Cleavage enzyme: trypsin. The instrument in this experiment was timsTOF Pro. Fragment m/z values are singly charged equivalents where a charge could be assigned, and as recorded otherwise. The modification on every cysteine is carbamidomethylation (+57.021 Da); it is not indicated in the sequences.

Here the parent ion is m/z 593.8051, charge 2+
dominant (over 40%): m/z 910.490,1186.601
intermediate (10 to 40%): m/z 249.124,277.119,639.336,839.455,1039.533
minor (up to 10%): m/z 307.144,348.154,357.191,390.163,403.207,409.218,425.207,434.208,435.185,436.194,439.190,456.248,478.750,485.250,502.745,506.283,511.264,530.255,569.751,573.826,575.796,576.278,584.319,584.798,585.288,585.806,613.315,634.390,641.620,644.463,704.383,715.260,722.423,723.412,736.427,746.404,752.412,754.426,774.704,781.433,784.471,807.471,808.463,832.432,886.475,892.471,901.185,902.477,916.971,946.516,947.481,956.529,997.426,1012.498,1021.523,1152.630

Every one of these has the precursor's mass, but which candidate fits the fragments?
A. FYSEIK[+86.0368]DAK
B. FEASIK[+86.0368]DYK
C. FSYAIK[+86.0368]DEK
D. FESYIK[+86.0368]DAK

Selected: B, FEASIK[+86.0368]DYK.

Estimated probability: 90%
Assigned peaks: 249.12 (a2), 277.12 (b2), 348.15 (b3), 425.21 (y3), 435.19 (b4), 511.26 (y8-H2O²⁺), 530.26 (b5-H2O), 584.80 (prec-H2O²⁺), 585.29 (prec-NH3²⁺), 639.34 (y4), 752.41 (y5), 839.46 (y6), 892.47 (y7-H2O), 910.49 (y7), 1021.52 (y8-H2O), 1039.53 (y8), 1186.60 (prec)